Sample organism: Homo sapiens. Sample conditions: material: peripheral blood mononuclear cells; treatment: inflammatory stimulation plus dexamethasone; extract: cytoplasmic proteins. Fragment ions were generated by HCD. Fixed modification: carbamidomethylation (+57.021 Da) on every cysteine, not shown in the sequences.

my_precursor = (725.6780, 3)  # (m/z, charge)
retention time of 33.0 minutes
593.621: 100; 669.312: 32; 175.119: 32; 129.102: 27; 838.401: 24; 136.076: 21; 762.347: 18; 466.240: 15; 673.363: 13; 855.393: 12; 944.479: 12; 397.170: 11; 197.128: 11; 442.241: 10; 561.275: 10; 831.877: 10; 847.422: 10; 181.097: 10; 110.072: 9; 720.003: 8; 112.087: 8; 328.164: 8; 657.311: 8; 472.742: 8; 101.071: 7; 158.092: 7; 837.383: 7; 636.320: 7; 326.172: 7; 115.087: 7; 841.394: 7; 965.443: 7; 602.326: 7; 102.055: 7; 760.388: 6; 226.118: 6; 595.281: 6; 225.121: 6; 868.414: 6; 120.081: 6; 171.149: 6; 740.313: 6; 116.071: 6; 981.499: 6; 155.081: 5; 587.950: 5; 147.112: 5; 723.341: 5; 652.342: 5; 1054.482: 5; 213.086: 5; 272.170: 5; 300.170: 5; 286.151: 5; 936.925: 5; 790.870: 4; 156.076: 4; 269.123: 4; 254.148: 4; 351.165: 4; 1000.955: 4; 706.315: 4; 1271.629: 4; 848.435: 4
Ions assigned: 175.119 (y1); 466.240 (y3); 595.281 (y4); 723.341 (y5); 837.383 (y6); 965.443 (y7); 561.275 (y8^2); 669.312 (y10^2); 762.347 (y12^2); 225.121 (b2); 397.170 (b4); 652.342 (b6); 838.401 (b8); 1054.482 (b10); 790.870 (b14^2); 855.393 (b15^2); 936.925 (b16^2); 1000.955 (b17^2); 158.092 (y1-17); 286.151 (y2-17); 706.315 (y5-17); 831.877 (y13-17^2); 197.128 (a2); 254.148 (a3); 720.003 (p-17^3); 442.241 (internal-DVRA); 101.071 (immonium Q); 102.055 (immonium E); 112.087 (immonium R-17); 136.076 (immonium Y)
Likeliest peptide: (-17.03)-QLGDVRADSERQNQEYQR, probability 0.99
Error: +1.0 ppm; Intensity explained: 48%; Bonds covered: 12 of 17; Source protein: Keratin, type I cytoskeletal 19 (KRT19, P08727); Location: 348-365; Organism: Homo sapiens; Neutral mass: 2174.012 Da